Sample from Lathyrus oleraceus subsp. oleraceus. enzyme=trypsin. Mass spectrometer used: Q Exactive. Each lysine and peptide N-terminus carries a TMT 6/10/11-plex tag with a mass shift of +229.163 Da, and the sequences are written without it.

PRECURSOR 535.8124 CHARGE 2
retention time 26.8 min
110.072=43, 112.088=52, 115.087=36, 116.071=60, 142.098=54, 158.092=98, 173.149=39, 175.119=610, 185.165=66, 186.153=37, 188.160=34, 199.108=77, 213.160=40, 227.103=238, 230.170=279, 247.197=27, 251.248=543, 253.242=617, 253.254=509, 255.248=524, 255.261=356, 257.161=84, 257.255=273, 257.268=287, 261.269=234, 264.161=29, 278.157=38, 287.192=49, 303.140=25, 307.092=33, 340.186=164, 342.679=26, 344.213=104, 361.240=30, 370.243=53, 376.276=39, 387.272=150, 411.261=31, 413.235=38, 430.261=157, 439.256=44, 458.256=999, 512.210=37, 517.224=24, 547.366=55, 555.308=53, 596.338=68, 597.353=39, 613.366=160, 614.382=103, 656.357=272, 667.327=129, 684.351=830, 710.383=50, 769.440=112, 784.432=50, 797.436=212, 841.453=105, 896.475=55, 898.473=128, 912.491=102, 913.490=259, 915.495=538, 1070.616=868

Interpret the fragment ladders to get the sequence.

The neutral mass calculated from the precursor m/z 535.8124 and charge 2+ is 1069.610 Da.

The y series is read from the C-terminus and starts from water plus a proton (19.018):
y1 175.119: +156.101 = R
y3 387.272: +212.153 = a mass that would fit L/I + V
y5 613.366: +226.094 = a mass that would fit E + P
y7 784.432: +171.066 = a mass that would fit G + N
Final y -> MH+: 286.19 = G with the terminal +229.16

Starting from a proton (1.007), the b series reads from the N-terminus:
b1 287.192: +286.185 = G with the terminal +229.16
b2 344.213: +57.021 = G
b3 458.256: +114.043 = N
b4 555.308: +97.052 = P
b5 684.351: +129.043 = E
b6 797.436: +113.085 = L/I
MH+ - H2O - last b ion: 255.17 = a mass that would fit R + V

Across the two ladders, b 797.436 to the complement of y 175.119: 99.07 = V

The assignment is GGNPELVR, and calculation gives its mass as 1069.608 Da. The mass differences alone cannot distinguish L from I.

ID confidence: near certain
Peak labels: R-NH3 immonium at 112.088 | y1-NH3 at 158.092 | y1 at 175.119 | cleaved tag at 230.170 | y2-NH3 at 257.161 | b1 at 287.192 | int PEL at 340.186 | b2 at 344.213 | y3-NH3 at 370.243 | y3 at 387.272 | a3 at 430.261 | int PELV at 439.256 | b3 at 458.256 | b4 at 555.308 | y5-NH3 at 596.338 | y5 at 613.366 | a5 at 656.357 | b5-NH3 at 667.327 | b5 at 684.351 | y6-NH3 at 710.383 | a6 at 769.440 | y7 at 784.432 | b6 at 797.436 | parent at 1070.616